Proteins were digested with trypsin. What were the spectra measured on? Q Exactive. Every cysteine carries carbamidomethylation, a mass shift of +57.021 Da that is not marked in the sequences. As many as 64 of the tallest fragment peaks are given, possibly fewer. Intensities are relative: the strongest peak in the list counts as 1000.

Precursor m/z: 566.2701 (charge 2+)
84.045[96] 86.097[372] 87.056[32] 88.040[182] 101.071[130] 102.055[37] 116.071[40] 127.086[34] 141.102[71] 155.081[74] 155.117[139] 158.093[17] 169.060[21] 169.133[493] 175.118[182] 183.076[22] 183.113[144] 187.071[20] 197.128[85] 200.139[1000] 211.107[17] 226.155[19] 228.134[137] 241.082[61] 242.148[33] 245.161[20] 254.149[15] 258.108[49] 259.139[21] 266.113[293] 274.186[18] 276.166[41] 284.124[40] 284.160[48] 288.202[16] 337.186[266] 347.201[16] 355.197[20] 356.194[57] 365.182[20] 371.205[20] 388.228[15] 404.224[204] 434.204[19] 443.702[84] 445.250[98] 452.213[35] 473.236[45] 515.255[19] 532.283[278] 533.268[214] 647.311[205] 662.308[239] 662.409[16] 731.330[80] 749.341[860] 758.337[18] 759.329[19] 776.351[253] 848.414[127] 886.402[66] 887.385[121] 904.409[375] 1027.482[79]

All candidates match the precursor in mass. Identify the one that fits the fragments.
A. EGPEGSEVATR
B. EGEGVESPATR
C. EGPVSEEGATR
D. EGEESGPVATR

EGPVSEEGATR, listed as C.

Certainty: secure, 99%
Marked peaks: y1 175.118 | y2 276.166 | y3 347.201 | y4 404.224 | y5 533.268 | y6 662.308 | y7 749.341 | y8 848.414 | y9^2 473.236 | b2 187.071 | b3 284.124 | y1-NH3 158.093 | y2-NH3 259.139 | y5-H2O 515.255 | y7-H2O 731.330 | b2-H2O 169.060 | b3-H2O 266.113 | b4-H2O 365.182 | b5-H2O 452.213 | a1 102.055 | internal GPV 254.149 | internal EGA 258.108 | internal PVS 284.160 | immonium E-H2O 84.045